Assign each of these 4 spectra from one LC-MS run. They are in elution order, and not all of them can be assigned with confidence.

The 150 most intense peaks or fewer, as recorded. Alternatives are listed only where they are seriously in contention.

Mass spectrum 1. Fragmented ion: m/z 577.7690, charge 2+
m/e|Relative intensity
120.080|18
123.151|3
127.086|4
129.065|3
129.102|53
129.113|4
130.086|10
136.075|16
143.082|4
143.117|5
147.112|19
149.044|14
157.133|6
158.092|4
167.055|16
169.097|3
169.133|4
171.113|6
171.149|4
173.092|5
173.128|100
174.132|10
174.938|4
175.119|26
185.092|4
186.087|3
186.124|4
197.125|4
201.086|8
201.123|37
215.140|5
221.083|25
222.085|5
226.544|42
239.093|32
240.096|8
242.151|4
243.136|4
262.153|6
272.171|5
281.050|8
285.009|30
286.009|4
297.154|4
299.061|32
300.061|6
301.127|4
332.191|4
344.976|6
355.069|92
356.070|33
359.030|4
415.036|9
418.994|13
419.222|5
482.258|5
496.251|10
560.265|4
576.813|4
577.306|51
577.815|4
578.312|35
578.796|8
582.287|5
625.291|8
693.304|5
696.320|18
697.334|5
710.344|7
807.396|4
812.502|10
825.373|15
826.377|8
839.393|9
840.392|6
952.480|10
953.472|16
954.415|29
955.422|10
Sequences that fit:
#1 SLEEAEAYSR (confidence 90%)
Peak assignments: immonium R 129.113 | immonium Y 136.075 | y1-NH3 158.092 | a2 173.128 | a2 M+1 174.132 | y1 175.119 | b2 201.123 | y2 262.153 | y4 496.251 | y5 625.291 | y7 825.373 | y7 M+1 826.377 | y8 954.415 | y8 M+1 955.422

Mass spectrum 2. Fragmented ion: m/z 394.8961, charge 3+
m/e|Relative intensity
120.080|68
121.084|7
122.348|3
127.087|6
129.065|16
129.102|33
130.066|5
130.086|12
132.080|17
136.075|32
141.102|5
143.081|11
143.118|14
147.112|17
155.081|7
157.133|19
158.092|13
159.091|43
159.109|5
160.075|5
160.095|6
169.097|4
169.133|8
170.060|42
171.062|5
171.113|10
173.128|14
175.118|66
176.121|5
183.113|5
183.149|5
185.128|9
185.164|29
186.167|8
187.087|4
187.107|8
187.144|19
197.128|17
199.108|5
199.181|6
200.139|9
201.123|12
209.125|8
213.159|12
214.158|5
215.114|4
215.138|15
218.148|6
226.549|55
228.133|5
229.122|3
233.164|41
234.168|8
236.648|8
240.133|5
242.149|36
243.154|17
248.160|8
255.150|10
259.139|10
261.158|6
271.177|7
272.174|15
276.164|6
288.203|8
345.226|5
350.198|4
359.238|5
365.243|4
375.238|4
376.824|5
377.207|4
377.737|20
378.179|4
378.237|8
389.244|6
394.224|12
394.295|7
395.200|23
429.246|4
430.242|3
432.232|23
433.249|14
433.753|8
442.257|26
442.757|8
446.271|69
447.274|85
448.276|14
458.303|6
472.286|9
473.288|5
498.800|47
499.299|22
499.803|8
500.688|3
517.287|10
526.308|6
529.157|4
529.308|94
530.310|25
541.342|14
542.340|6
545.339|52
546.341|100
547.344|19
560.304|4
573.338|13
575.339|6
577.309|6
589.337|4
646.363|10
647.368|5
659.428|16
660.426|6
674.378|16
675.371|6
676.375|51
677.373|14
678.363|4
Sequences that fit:
#1 WLEGRPVVAR (confidence 60%)
#2 WIEGRPVVAR (confidence 20%)
The I/L forms fit the peaks equally well.
Peak assignments (best match): y1-NH3 158.092 | immonium W 159.091 | immonium W M+1 160.095 | y1 175.118 | y1 M+1 176.121 | y5^2 271.177 | a2 272.174 | y3 345.226 | y7^2 377.737 | y7^2 M+1 378.237 | y8-H2O^2 433.249 | y8-H2O^2 M+1 433.753 | y8^2 442.257 | y8^2 M+1 442.757 | y9^2 498.800 | y9^2 M+1 499.299 | y9^2 M+2 499.803 | y5 541.342

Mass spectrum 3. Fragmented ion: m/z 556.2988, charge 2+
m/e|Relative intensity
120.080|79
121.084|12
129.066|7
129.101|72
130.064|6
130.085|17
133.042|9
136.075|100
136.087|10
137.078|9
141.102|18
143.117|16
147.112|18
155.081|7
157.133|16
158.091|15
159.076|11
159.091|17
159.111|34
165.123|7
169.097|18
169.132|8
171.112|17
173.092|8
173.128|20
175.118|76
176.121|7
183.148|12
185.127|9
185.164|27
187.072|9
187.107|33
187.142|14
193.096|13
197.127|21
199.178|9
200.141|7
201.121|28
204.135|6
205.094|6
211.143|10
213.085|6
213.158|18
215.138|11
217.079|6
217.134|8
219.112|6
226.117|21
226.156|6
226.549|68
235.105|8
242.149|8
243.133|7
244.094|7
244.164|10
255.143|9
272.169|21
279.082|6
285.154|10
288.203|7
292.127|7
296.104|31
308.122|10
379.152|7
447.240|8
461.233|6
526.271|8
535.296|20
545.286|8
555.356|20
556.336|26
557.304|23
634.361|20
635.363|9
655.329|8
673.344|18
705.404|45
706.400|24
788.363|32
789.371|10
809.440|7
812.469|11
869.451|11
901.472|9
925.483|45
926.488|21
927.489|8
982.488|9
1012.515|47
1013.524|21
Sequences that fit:
#1 VSGYAVNFVR (confidence 95%)
Peak assignments: immonium F 120.080 | immonium F M+1 121.084 | immonium Y 136.075 | immonium Y M+1 137.078 | y1-NH3 158.091 | a2 159.111 | b2-H2O 169.097 | y1 175.118 | y1 M+1 176.121 | b2 187.107 | b3-H2O 226.117 | internal-AVN 285.154 | internal-GYA 292.127 | internal-SGY 308.122 | y4 535.296 | y5 634.361 | y5 M+1 635.363 | y6 705.404 | y8 925.483 | y8 M+1 926.488 | y8 M+2 927.489 | y9 1012.515 | y9 M+1 1013.524

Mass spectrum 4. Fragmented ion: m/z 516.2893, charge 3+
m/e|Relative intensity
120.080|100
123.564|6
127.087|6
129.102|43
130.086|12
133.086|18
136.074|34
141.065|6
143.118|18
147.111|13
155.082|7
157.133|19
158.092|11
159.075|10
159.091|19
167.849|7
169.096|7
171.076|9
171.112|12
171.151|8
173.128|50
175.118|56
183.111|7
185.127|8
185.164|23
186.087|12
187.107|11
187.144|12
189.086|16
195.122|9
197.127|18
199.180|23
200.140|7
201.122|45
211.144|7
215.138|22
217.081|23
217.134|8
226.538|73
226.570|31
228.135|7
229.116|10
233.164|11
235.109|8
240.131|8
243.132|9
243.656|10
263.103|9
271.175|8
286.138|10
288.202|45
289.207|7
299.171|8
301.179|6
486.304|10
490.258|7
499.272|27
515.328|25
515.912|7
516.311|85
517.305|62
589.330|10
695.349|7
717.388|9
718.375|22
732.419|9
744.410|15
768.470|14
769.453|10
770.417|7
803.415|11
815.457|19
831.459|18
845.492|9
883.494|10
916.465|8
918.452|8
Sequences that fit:
#1 LGGARAAFAIGSRSGR (confidence 55%)
Peak assignments: immonium F 120.080 | a2 143.118 | y1-NH3 158.092 | b2 171.112 | y1 175.118 | internal-GGA 186.087 | a3 200.140 | b3 228.135 | a4 271.175 | b4 299.171 | y15^2 717.388 | y7 732.419 | b8 744.410 | b9 815.457

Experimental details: Experimental condition: material: tomb wall material. The proteins underwent trypsin digestion. Instrument | Orbitrap Exploris 480.